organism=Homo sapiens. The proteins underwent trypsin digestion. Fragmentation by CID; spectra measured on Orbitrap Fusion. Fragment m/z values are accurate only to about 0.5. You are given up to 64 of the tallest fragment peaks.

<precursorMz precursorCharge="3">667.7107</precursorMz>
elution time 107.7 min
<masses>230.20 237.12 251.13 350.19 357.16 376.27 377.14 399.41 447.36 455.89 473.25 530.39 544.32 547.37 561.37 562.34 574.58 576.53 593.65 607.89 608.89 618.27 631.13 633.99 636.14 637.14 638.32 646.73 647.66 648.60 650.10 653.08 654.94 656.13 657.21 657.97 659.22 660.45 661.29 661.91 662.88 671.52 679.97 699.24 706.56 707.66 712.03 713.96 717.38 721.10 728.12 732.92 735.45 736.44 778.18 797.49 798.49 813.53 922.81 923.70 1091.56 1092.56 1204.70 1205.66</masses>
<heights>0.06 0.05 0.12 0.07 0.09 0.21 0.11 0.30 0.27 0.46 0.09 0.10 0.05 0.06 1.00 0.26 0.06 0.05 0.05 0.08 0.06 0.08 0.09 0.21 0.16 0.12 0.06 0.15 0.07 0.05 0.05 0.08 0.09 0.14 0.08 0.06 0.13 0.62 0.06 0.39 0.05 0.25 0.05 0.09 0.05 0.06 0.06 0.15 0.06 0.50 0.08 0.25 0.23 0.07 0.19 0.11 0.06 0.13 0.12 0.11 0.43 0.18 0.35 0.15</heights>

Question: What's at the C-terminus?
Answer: Lysine, i.e. K.

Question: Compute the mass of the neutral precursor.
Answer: In daltons, 2000.110, from (m/z − 1.00728) × 3.

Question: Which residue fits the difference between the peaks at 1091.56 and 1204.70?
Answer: The interval measures 113.14 and matches leucine or isoleucine (L/I), residue mass 113.08.

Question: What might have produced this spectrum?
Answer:
- (+229.16)-FGISTPGSDLHVNAK(+229.16), secure, 99%

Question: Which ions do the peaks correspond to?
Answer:
376.27: y(1)+
399.41: y(5)++
447.36: y(2)+
455.89: y(6)++
544.32: y(3)-NH3+
547.37: b(3)+
561.37: y(3)+
562.34: y(3)+ M+1
576.53: y(9)-H2O++
633.99: y(10)++
660.45: y(4)+
661.29: y(4)+ M+1
661.91: p-H2O+++
671.52: b(11)++
712.03: b(12)-H2O++
717.38: b(5)-H2O+
721.10: b(12)++
728.12: y(12)++
735.45: b(5)+
736.44: b(5)+ M+1
778.18: b(13)++
797.49: y(5)+
798.49: y(5)+ M+1
1091.56: b(9)+
1092.56: b(9)+ M+1
1204.70: b(10)+
1205.66: b(10)+ M+1